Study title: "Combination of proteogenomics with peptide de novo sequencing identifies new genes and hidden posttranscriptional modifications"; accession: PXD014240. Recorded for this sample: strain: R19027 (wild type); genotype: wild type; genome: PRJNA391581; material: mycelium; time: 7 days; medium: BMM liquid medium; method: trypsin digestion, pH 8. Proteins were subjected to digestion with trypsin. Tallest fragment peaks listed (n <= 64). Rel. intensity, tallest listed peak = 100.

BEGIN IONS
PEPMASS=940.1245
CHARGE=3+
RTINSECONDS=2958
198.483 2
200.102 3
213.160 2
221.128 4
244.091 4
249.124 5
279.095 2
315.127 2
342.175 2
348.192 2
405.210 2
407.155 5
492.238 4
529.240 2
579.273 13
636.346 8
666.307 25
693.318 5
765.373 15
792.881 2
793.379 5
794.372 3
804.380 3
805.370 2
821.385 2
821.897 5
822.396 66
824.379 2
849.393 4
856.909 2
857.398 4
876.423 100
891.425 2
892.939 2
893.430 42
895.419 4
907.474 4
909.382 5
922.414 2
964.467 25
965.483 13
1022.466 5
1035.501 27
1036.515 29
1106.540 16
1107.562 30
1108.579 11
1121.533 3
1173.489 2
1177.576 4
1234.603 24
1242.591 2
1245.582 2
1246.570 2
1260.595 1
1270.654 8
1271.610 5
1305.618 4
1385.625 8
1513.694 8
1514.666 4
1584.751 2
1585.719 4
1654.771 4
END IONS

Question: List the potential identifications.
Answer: {"LVVVHETEEAYDQAGAAAAAGVSSSTER": "99%"}

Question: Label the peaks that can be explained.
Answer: 200.10 -> QA internal; 213.16 -> b(2); 244.09 -> DQ internal; 279.10 -> YD internal; 315.13 -> DQA internal; 405.21 -> y(3); 407.16 -> YDQ internal; 492.24 -> y(4); 579.27 -> y(5); 666.31 -> y(6); 765.37 -> y(7); 792.88 -> b(14)++; 804.38 -> y(8)-H2O; 805.37 -> y(8)-NH3; 821.39 -> b(15)++; 822.40 -> y(8); 856.91 -> b(16)++; 893.43 -> y(9); 907.47 -> b(8); 964.47 -> y(10); 1035.50 -> y(11); 1036.52 -> b(9); 1106.54 -> y(12); 1107.56 -> b(10); 1177.58 -> y(13); 1234.60 -> y(14); 1305.62 -> y(15); 1513.69 -> b(13); 1584.75 -> b(14)

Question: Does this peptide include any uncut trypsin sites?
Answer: None were missed.

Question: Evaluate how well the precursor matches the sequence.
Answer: theoretical_mz=940.1212; error=+3.5 ppm.

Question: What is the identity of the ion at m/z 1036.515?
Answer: Peak m/z 1036.515 -> b(9): the first 9 residues (LVVVHETEE), charge 1+.

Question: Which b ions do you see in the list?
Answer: b2, b8, b9, b10, b13, b14, b15 and b16.